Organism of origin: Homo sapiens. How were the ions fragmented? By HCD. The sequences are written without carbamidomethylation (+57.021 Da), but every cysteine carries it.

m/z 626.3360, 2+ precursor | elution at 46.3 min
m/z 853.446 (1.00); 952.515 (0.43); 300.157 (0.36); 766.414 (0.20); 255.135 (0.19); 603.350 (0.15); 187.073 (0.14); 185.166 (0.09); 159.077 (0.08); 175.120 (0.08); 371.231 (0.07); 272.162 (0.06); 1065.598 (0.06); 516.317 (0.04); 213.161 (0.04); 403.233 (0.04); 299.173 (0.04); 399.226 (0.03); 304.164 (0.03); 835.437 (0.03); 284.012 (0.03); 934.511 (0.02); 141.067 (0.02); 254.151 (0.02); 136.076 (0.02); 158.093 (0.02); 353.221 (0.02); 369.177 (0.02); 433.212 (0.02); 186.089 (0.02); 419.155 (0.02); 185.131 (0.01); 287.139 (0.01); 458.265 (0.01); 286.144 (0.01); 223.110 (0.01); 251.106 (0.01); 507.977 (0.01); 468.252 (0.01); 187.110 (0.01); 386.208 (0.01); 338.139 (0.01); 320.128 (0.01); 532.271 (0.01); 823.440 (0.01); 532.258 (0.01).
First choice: N(deam)ALVSYSLVER
Posterior probability: 99%
Calculated mass: 1250.6507 Da
Mass error: +5.4 ppm
Observed mass: 1250.657 Da
Residues the ladder does not order: N1-A2
Assignments: 136.076 is imm Y, 158.093 is y1-NH3, 159.077 is a2, 175.120 is y1, 185.131 is int AL, 185.166 is int LV-CO, 187.073 is b2, 187.110 is int VS, 213.161 is int LV, 223.110 is int SY-CO, 251.106 is int SY, 272.162 is a3, 287.139 is y2-NH3, 300.157 is b3, 304.164 is y2, 320.128 is int SYS-H2O, 338.139 is int SYS, 371.231 is a4, 386.208 is y3-NH3, 399.226 is b4, 403.233 is y3, 468.252 is b5-H2O, 516.317 is y4, 603.350 is y5, 766.414 is y6, 835.437 is y7-H2O, 853.446 is y7, 934.511 is y8-H2O, 952.515 is y8, 1065.598 is y9